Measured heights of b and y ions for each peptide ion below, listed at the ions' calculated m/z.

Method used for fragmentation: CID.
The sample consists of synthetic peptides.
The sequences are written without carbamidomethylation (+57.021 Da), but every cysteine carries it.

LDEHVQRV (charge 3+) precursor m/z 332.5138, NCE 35
mass 201.627, I 3, ann y3++ | mass 229.118, I 5, ann b2+ | mass 248.114, I 1, ann b4++ | mass 251.161, I 3, ann y4++ | mass 319.690, I 4, ann y5++ | mass 384.212, I 17, ann y6++ |
mass 402.246, I 3, ann y3+ | mass 441.725, I 100, ann y7++ | mass 495.220, I 1, ann b4+ | mass 501.314, I 2, ann y4+

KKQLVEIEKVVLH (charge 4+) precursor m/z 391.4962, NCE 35
mass 129.102, I 12, ann b2++ | mass 156.077, I 25, ann y1+ | mass 184.618, I 5, ann y3++ | mass 199.136, I 3, ann y5+++ | mass 234.152, I 33, ann y4++ | mass 242.822, I 3, ann b6+++ |
mass 249.674, I 3, ann b4++ | mass 269.161, I 18, ann y2+ | mass 279.845, I 2, ann y7+++ | mass 298.200, I 13, ann y5++ | mass 299.208, I 15, ann b5++ | mass 355.882, I 17, ann y9+++ |
mass 362.721, I 38, ann y6++ | mass 363.729, I 12, ann b6++ | mass 366.229, I 5, ann b9+++ | mass 368.229, I 45, ann y3+ | mass 385.256, I 3, ann b3+ | mass 399.252, I 3, ann b10+++ |
mass 419.263, I 27, ann y7++ | mass 420.271, I 13, ann b7++ | mass 436.262, I 2, ann y11+++ | mass 467.298, I 30, ann y4+ | mass 469.969, I 18, ann b12+++ | mass 478.961, I 28, ann y12+++ |
mass 483.785, I 100, ann y8++ | mass 484.792, I 73, ann b8++ | mass 498.340, I 3, ann b4+ | mass 533.319, I 33, ann y9++ | mass 548.840, I 18, ann b9++ | mass 589.861, I 10, ann y10++ |
mass 595.393, I 7, ann y5+ | mass 597.408, I 3, ann b5+ | mass 598.374, I 3, ann b10++ | mass 647.908, I 5, ann b11++ | mass 704.450, I 3, ann b12++ | mass 724.435, I 7, ann y6+ |
mass 839.535, I 2, ann b7+ | mass 968.578, I 2, ann b8+

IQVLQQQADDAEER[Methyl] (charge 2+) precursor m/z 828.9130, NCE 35
mass 242.150, I 16, ann b2+ | mass 318.177, I 13, ann y2+ | mass 341.218, I 56, ann b3+ | mass 447.220, I 13, ann y3+ | mass 454.302, I 23, ann b4+ | mass 518.257, I 21, ann y4+ |
mass 538.236, I 1, ann y9++ | mass 582.361, I 26, ann b5+ | mass 602.265, I 8, ann y10++ | mass 633.284, I 29, ann y5+ | mass 658.807, I 13, ann y11++ | mass 708.342, I 77, ann y12++ |
mass 710.420, I 31, ann b6+ | mass 748.311, I 56, ann y6+ | mass 772.371, I 12, ann y13++ | mass 819.348, I 89, ann y7+ | mass 838.478, I 9, ann b7+ | mass 909.515, I 24, ann b8+ |
mass 947.406, I 83, ann y8+ | mass 1024.542, I 16, ann b9+ | mass 1075.465, I 100, ann y9+ | mass 1139.569, I 14, ann b10+ | mass 1203.524, I 93, ann y10+ | mass 1210.606, I 12, ann b11+ |
mass 1316.608, I 86, ann y11+ | mass 1339.649, I 12, ann b12+ | mass 1415.676, I 51, ann y12+ | mass 1468.691, I 7, ann b13+

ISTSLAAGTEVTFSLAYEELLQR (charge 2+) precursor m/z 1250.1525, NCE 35
mass 389.203, I 3, ann b4+ | mass 416.262, I 8, ann y3+ | mass 502.287, I 1, ann b5+ | mass 529.346, I 13, ann y4+ | mass 573.324, I 10, ann b6+ | mass 644.361, I 8, ann b7+ |
mass 658.388, I 34, ann y5+ | mass 684.862, I 7, ann y11++ | mass 701.383, I 6, ann b8+ | mass 735.385, I 4, ann y12++ | mass 787.431, I 48, ann y6+ | mass 802.430, I 10, ann b9+ |
mass 899.965, I 13, ann y15++ | mass 928.475, I 4, ann y16++ | mass 931.473, I 28, ann b10+ | mass 950.494, I 97, ann y7+ | mass 963.994, I 6, ann y17++ | mass 999.513, I 8, ann y18++ |
mass 1021.531, I 96, ann y8+ | mass 1030.542, I 18, ann b11+ | mass 1056.055, I 11, ann y19++ | mass 1099.571, I 10, ann y20++ | mass 1131.589, I 13, ann b12+ | mass 1134.615, I 52, ann y9+ |
mass 1150.094, I 25, ann y21++ | mass 1193.610, I 14, ann y22++ | mass 1221.647, I 82, ann y10+ | mass 1278.658, I 7, ann b13+ | mass 1365.690, I 13, ann b14+ | mass 1368.716, I 39, ann y11+ |
mass 1469.763, I 100, ann y12+ | mass 1478.774, I 8, ann b15+ | mass 1549.811, I 8, ann b16+ | mass 1568.832, I 38, ann y13+ | mass 1697.875, I 14, ann y14+ | mass 1712.874, I 6, ann b17+ |
mass 1798.922, I 13, ann y15+ | mass 1855.944, I 32, ann y16+ | mass 1926.981, I 14, ann y17+ | mass 1970.959, I 4, ann b19+ | mass 1998.018, I 3, ann y18+

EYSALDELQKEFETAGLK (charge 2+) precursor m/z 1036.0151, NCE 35
mass 317.218, I 13, ann y3+ | mass 380.145, I 3, ann b3+ | mass 388.255, I 24, ann y4+ | mass 451.182, I 3, ann b4+ | mass 489.303, I 45, ann y5+ | mass 511.779, I 2, ann y9++ |
mass 564.266, I 9, ann b5+ | mass 618.346, I 30, ann y6+ | mass 632.351, I 5, ann y11++ | mass 653.812, I 4, ann b11++ | mass 679.293, I 14, ann b6+ | mass 696.872, I 43, ann y12++ |
mass 727.346, I 5, ann b12++ | mass 754.386, I 27, ann y13++ | mass 765.414, I 66, ann y7+ | mass 808.336, I 17, ann b7+ | mass 810.928, I 19, ann y14++ | mass 842.391, I 8, ann b14++ |
mass 846.446, I 42, ann y15++ | mass 877.910, I 17, ann b15++ | mass 889.962, I 100, ann y16++ | mass 894.457, I 92, ann y8+ | mass 906.420, I 15, ann b16++ | mass 921.420, I 23, ann b8+ |
mass 962.962, I 8, ann b17++ | mass 971.494, I 62, ann y17++ | mass 1022.552, I 80, ann y9+ | mass 1049.479, I 11, ann b9+ | mass 1150.610, I 75, ann y10+ | mass 1177.573, I 7, ann b10+ |
mass 1263.694, I 63, ann y11+ | mass 1306.616, I 29, ann b11+ | mass 1392.737, I 81, ann y12+ | mass 1453.685, I 16, ann b12+ | mass 1507.764, I 68, ann y13+ | mass 1582.727, I 20, ann b13+ |
mass 1620.848, I 17, ann y14+ | mass 1683.775, I 6, ann b14+ | mass 1691.885, I 4, ann y15+ | mass 1754.812, I 9, ann b15+ | mass 1778.917, I 3, ann y16+ | mass 1811.833, I 5, ann b16+ |
mass 1924.917, I 5, ann b17+

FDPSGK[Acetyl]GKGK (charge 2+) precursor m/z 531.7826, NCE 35
mass 263.103, I 3, ann b2+ | mass 389.251, I 1, ann y4+ | mass 400.735, I 100, ann y8++ | mass 458.248, I 2, ann y9++ | mass 616.378, I 2, ann y6+ | mass 674.314, I 1, ann b6+ |
mass 703.410, I 2, ann y7+ | mass 800.462, I 10, ann y8+

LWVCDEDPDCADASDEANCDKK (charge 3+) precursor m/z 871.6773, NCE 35
mass 275.208, I 1, ann y2+ | mass 300.171, I 13, ann b2+ | mass 399.239, I 4, ann b3+ | mass 559.270, I 2, ann b4+ | mass 569.246, I 2, ann y10++ | mass 674.297, I 3, ann b5+ |
mass 735.345, I 2, ann y6+ | mass 742.293, I 3, ann y13++ | mass 803.339, I 2, ann b6+ | mass 848.333, I 39, ann y15++ | mass 864.388, I 2, ann y7+ | mass 905.846, I 15, ann y16++ |
mass 918.366, I 7, ann b7+ | mass 970.368, I 12, ann y17++ | mass 1027.881, I 26, ann y18++ | mass 1107.896, I 66, ann y19++ | mass 1137.484, I 3, ann y10+ | mass 1157.431, I 100, ann y20++ |
mass 1483.579, I 1, ann y13+ | mass 1695.658, I 2, ann y15+

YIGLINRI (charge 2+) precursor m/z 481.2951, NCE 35
mass 277.155, I 28, ann b2+ | mass 334.176, I 7, ann b3+ | mass 399.763, I 1, ann y7++ | mass 402.246, I 18, ann y3+ | mass 415.748, I 9, ann b7++ | mass 447.260, I 15, ann b4+ |
mass 515.330, I 31, ann y4+ | mass 560.344, I 7, ann b5+ | mass 628.414, I 3, ann y5+ | mass 685.436, I 100, ann y6+ | mass 830.488, I 2, ann b7+

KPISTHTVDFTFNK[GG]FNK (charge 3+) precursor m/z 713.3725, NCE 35
mass 226.155, I 6, ann b2+ | mass 261.156, I 26, ann y2+ | mass 325.685, I 4, ann y4++ | mass 332.692, I 5, ann b6++ | mass 339.239, I 8, ann b3+ | mass 382.706, I 14, ann y5++ |
mass 408.224, I 19, ann y3+ | mass 426.271, I 9, ann b4+ | mass 432.751, I 17, ann b8++ | mass 456.240, I 13, ann y6++ | mass 490.264, I 40, ann b9++ | mass 506.764, I 7, ann y7++ |
mass 527.319, I 14, ann b5+ | mass 563.798, I 32, ann b10++ | mass 580.298, I 24, ann y8++ | mass 614.322, I 50, ann b11++ | mass 650.362, I 37, ann y4+ | mass 664.378, I 48, ann b6+ |
mass 687.346, I 32, ann y10++ | mass 687.856, I 38, ann b12++ | mass 737.870, I 10, ann y11++ | mass 744.878, I 9, ann b13++ | mass 764.405, I 38, ann y5+ | mass 765.425, I 22, ann b7+ |
mass 806.399, I 16, ann y12++ | mass 856.923, I 8, ann y13++ | mass 864.494, I 16, ann b8+ | mass 865.947, I 30, ann b14++ | mass 900.439, I 14, ann y14++ | mass 911.473, I 45, ann y6+ |
mass 939.481, I 37, ann b15++ | mass 956.981, I 20, ann y15++ | mass 979.521, I 31, ann b9+ | mass 996.502, I 66, ann b16++ | mass 1005.508, I 100, ann y16++ | mass 1012.521, I 37, ann y7+ |
mass 1126.589, I 6, ann b10+ | mass 1159.589, I 13, ann y8+ | mass 1227.637, I 4, ann b11+ | mass 1274.616, I 17, ann y9+ | mass 1373.685, I 3, ann y10+ | mass 1374.705, I 3, ann b12+